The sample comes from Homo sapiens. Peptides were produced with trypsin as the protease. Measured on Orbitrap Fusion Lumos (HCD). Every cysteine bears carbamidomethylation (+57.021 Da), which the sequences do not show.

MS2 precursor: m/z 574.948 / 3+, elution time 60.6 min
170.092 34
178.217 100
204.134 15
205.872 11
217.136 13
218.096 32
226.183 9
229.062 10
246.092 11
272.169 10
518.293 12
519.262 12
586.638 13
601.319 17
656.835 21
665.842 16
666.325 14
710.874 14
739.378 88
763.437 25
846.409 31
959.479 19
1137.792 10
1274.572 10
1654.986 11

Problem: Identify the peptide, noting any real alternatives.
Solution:
1. NMFEK[GG]IHQETFGK [secure]

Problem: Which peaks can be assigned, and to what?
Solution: y2+ +GK at 204.134 | y7+ at 846.409 | y8+ +I at 959.479 | y9++ +K[GG] at 601.319 | y10++ +E at 665.842 | y11++ +F at 739.378 | b2+ +NM at 246.092 | y10-H2O++ at 656.835 | b2-NH3+ at 229.062 | a2+ at 218.096

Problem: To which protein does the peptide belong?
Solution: Splicing factor 3B subunit 3 (SF3B3, Q15393), residues 97 to 109.

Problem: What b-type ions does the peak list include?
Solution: b2.

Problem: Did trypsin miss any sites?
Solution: No site was missed.